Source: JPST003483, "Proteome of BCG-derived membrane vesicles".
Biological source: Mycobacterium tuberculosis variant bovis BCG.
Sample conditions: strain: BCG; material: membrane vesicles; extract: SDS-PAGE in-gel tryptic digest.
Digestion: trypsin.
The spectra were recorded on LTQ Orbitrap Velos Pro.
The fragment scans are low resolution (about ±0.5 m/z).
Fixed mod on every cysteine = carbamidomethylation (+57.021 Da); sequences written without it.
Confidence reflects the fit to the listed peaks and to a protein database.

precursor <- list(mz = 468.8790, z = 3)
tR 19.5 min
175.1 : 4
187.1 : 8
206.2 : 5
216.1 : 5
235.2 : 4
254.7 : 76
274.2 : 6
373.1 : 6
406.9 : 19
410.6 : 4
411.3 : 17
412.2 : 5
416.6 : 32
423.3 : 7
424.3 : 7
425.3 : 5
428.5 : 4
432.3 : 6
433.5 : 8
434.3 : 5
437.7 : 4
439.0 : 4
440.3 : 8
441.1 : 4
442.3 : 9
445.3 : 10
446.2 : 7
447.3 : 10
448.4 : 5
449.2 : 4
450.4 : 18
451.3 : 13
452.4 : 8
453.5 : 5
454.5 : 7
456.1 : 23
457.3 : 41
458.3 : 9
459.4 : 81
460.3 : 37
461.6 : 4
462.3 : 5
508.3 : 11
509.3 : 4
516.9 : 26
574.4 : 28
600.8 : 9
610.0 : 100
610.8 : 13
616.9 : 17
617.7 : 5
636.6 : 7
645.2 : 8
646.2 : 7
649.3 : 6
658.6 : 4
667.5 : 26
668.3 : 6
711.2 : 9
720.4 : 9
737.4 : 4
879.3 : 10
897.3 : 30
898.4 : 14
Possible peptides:
  ADADTGHGGDPHVR 99%
Elemental formula: C56H85N21O22; Calculated monoisotopic mass: 1403.6178 Da; Mass error: -1.9 ppm; Intensity explained: 50%; Cleavages seen: 10 of 13; Protein's organism: Mycobacterium tuberculosis; Precursor neutral mass: 1403.615 Da; Cleavage: one end was not made by the enzyme; Order not shown by the fragments: T5-G6, G8-D10
Interpreted peaks: 175.1 y1, 274.2 y2, 411.3 y3, 508.3 y4, 254.7 y4 2+, 737.4 y7, 437.7 y8 2+, 516.9 y10 2+, 574.4 y11 2+, 610.0 y12 2+, 406.9 y12 3+, 667.5 y13 2+, 445.3 y13 3+, 187.1 b2, 373.1 b4, 897.3 b10, 600.8 y12-H2O 2+, 456.1 b5-H2O, 879.3 b10-H2O, 440.3 b10-H2O 2+, 412.2 y3 13C, 509.3 y4 13C, 898.4 b10 13C